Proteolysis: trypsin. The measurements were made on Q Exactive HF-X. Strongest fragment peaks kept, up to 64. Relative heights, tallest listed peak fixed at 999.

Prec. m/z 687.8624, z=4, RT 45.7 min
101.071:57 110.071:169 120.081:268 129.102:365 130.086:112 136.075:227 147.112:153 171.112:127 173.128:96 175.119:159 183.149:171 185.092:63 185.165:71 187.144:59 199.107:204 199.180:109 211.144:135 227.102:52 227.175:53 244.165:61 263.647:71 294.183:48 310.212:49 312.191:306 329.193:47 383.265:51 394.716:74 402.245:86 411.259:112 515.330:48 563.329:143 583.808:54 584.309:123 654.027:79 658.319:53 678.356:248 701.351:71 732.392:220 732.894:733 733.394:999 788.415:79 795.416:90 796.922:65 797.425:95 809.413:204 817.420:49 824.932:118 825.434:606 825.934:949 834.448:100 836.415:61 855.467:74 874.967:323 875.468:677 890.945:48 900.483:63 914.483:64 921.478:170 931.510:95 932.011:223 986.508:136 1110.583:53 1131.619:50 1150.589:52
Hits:
  VLRPGSSASLTC[Cysteinyl]VAPLSGVDFQLRR (prob. 0.30)
Precursor neutral mass: 2747.420 Da
Labelled peaks:
101.071 57 Imm-Q
110.071 169 none
120.081 268 Imm-F
129.102 365 none
130.086 112 none
136.075 227 none
147.112 153 none
171.112 127 none
173.128 96 none
175.119 159 y1
183.149 171 none
185.092 63 none
185.165 71 a2
187.144 59 none
199.107 204 none
199.180 109 none
211.144 135 none
227.102 52 none
227.175 53 none
244.165 61 none
263.647 71 none
294.183 48 none
310.212 49 none
312.191 306 none
329.193 47 none
383.265 51 none
394.716 74 none
402.245 86 none
411.259 112 none
515.330 48 none
563.329 143 none
583.808 54 none
584.309 123 none
654.027 79 none
658.319 53 none
678.356 248 none
701.351 71 none
732.392 220 none
732.894 733 none
733.394 999 none
788.415 79 none
795.416 90 none
796.922 65 none
797.425 95 none
809.413 204 none
817.420 49 y6-NH3
824.932 118 none
825.434 606 none
825.934 949 none
834.448 100 y6
836.415 61 none
855.467 74 b9
874.967 323 none
875.468 677 none
890.945 48 y15 2+
900.483 63 none
914.483 64 none
921.478 170 none
931.510 95 none
932.011 223 none
986.508 136 none
1110.583 53 none
1131.619 50 none
1150.589 52 none